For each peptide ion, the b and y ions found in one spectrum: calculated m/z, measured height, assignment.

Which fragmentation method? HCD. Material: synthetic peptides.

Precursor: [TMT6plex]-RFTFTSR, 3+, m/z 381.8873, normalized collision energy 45
175.1190 100 y1
193.6393 34 b1(2+)
262.1510 36 y2
267.1735 3 b2(2+)
317.6974 9 b3(2+)
363.1987 49 y3
386.2713 6 b1
391.2315 2 b4(2+)
510.2671 24 y4
533.3397 1 b2
611.3148 13 y5
634.3874 3 b3
758.3832 7 y6

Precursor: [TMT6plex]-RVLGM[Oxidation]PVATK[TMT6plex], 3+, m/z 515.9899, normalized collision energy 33
193.6393 2 b1(2+)
328.2263 7 b4(2+)
372.7445 17 y5(2+)
376.2757 26 y1
401.7440 28 b5(2+)
450.2704 14 b6(2+)
477.3234 43 y2
499.8046 33 b7(2+)
535.3231 11 b8(2+)
548.3605 100 y3
585.8469 4 b9(2+)
598.4238 1 b3
647.4290 16 y4
655.4453 5 b4
744.4817 33 y5
802.4807 11 b5

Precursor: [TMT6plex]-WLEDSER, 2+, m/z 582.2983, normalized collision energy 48
175.1190 100 y1
304.1616 6 y2
391.1936 49 y3
416.2495 28 b1
506.2205 7 y4
529.3336 11 b2
635.2631 2 y5
658.3762 7 b3
748.3472 4 y6
773.4031 13 b4
860.4351 1 b5

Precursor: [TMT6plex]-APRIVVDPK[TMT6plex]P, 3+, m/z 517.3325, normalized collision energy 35
116.0706 3 y1
277.6842 5 b3(2+)
285.6943 1 y3(2+)
301.2073 2 b1
383.7605 2 b5(2+)
433.2947 2 b6(2+)
473.3285 6 y2
490.8082 100 b7(2+)
570.3813 41 y3
625.3951 2 y9(2+)
685.4082 2 y4
784.4766 1 y5
980.6090 4 b7

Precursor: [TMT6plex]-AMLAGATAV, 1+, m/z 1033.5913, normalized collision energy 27
301.2073 20 b1
432.2478 41 b2
545.3318 77 b3
602.3508 3 y7
616.3690 91 b4
673.3904 44 b5
733.3913 3 y8
744.4276 100 b6
845.4752 92 b7
916.5123 67 b8

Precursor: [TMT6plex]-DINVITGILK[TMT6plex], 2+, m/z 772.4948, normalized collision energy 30
345.1971 80 b1
376.2757 100 y1
458.2812 60 b2
489.3598 60 y2
572.3242 60 b3
659.4653 60 y4
671.3926 100 b4
760.5130 100 y5
784.4766 80 b5
873.5970 60 y6
885.5243 20 b6
1055.6299 20 b8
1086.7084 20 y8

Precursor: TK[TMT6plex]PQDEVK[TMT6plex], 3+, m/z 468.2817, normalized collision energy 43
376.2757 100 y1
459.3128 64 b2
475.3441 43 y2
604.3867 26 y3
719.4137 33 y4
847.4723 8 y5